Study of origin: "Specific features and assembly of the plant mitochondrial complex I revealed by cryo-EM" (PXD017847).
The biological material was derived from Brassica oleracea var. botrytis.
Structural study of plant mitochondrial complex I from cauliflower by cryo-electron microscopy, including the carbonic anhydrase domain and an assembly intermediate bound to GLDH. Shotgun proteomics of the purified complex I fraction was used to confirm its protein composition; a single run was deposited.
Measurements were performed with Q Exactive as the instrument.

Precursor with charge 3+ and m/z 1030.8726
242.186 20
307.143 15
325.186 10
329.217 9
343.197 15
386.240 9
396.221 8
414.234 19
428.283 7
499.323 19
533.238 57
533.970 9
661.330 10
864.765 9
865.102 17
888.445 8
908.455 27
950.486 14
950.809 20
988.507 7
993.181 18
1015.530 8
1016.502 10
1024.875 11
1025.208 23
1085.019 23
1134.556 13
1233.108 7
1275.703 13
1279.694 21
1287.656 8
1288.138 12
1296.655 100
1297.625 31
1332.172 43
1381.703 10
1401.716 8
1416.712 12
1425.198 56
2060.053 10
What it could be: none found